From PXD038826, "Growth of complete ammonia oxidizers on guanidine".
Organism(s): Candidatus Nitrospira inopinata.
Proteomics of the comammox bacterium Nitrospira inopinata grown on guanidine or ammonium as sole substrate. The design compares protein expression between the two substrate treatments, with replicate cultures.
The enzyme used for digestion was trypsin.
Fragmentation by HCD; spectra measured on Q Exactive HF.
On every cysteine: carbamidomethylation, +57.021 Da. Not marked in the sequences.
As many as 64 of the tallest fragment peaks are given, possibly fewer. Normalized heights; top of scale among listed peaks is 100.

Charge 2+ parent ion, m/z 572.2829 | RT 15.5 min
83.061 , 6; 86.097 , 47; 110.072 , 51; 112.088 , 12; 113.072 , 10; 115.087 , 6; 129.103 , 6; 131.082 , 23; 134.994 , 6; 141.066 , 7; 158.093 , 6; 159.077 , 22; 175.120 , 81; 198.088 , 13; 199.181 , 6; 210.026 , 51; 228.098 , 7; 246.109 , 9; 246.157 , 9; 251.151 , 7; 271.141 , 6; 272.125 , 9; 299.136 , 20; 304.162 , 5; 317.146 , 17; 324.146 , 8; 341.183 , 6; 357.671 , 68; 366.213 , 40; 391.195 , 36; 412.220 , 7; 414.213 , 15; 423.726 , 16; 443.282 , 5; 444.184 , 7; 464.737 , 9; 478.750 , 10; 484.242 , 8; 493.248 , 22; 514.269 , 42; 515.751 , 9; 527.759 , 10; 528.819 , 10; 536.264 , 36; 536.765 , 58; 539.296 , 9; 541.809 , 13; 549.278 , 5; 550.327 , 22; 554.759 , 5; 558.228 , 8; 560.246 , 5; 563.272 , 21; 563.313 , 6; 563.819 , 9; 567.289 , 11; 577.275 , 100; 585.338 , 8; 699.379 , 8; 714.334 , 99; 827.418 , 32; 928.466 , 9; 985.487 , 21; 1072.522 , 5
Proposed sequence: ASGTLHWSER
Confidence in the match: firm, 99%
Elemental formula: C49H74N16O16; Calculated monoisotopic mass: 1142.5469 Da; Mass error: +3.8 ppm; Backbone bonds with an ion: 9 of 9; From protein: Amidohydrolase (NITINOP_2052, A0A0S4KUP1); Residues: 186-195; Organism: Candidatus Nitrospira; Precursor neutral mass: 1142.551 Da; Order not shown by the fragments: none
Peaks accounted for: 86.097 -> immonium L/I, 110.072 -> immonium H, 112.088 -> immonium R-NH3, 131.082 -> a2, 141.066 -> b2-H2O, 158.093 -> y1-NH3, 159.077 -> b2, 175.120 -> y1, 198.088 -> b3-H2O, 228.098 -> int SGT-H2O, 246.109 -> int SGT, 251.151 -> int LH, 299.136 -> b4-H2O, 304.162 -> y2, 317.146 -> b4, 324.146 -> int HW, 357.671 -> y5++, 391.195 -> y3, 412.220 -> b5-H2O, 414.213 -> y6++, 464.737 -> y7++, 484.242 -> y8-H2O++, 493.248 -> y8++, 527.759 -> y9-H2O++, 536.765 -> y9++, 539.296 -> a6, 549.278 -> b6-H2O, 560.246 -> y4-NH3, 563.272 -> parent-H2O++, 567.289 -> b6, 577.275 -> y4, 714.334 -> y5, 827.418 -> y6, 928.466 -> y7, 985.487 -> y8, 1072.522 -> y9